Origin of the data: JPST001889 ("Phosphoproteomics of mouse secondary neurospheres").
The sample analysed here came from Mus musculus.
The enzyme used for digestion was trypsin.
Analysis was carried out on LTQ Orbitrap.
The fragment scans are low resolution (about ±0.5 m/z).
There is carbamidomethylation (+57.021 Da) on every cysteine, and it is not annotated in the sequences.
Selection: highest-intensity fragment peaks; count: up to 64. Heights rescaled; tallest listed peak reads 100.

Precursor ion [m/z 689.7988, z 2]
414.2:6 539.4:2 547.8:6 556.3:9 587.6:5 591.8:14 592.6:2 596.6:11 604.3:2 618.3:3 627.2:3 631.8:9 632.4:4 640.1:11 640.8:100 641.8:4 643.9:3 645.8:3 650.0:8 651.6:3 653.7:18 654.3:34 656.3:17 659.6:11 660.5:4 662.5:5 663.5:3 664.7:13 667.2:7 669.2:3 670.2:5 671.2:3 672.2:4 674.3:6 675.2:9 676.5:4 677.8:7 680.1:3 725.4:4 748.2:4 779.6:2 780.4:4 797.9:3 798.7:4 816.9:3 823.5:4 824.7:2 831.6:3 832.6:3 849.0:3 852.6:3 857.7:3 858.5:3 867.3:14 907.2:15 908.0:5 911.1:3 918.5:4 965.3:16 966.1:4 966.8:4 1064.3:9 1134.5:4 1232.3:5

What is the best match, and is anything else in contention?
VSQVS[+79.9663]LES[+79.9663]LEK [high, 99%]

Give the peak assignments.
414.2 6 b4+
539.4 2 n/a
547.8 6 n/a
556.3 9 y4+
587.6 5 n/a
591.8 14 n/a
592.6 2 n/a
596.6 11 y9++
604.3 2 n/a
618.3 3 n/a
627.2 3 n/a
631.8 9 n/a
632.4 4 n/a
640.1 11 y10++
640.8 100 prec-H3PO4++
641.8 4 n/a
643.9 3 n/a
645.8 3 n/a
650.0 8 n/a
651.6 3 n/a
653.7 18 n/a
654.3 34 n/a
656.3 17 n/a
659.6 11 n/a
660.5 4 n/a
662.5 5 n/a
663.5 3 n/a
664.7 13 n/a
667.2 7 y5-H2O+
669.2 3 n/a
670.2 5 n/a
671.2 3 n/a
672.2 4 n/a
674.3 6 n/a
675.2 9 n/a
676.5 4 n/a
677.8 7 n/a
680.1 3 n/a
725.4 4 b7-H3PO4+
748.2 4 n/a
779.6 2 n/a
780.4 4 y6-H2O+
797.9 3 n/a
798.7 4 n/a
816.9 3 n/a
823.5 4 n/a
824.7 2 n/a
831.6 3 n/a
832.6 3 n/a
849.0 3 n/a
852.6 3 n/a
857.7 3 n/a
858.5 3 n/a
867.3 14 y7-H3PO4+
907.2 15 n/a
908.0 5 n/a
911.1 3 n/a
918.5 4 n/a
965.3 16 y7+
966.1 4 y7+ M+1
966.8 4 n/a
1064.3 9 y8+
1134.5 4 b10-H3PO4+
1232.3 5 n/a

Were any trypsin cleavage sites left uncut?
There are none.

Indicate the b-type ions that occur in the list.
b4.

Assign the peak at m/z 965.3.
That's y7+ at m/z 965.3, in other words the last 7 residues (SLESLEK), charge 1+.

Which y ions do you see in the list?
y4, y7, y8, y9 and y10.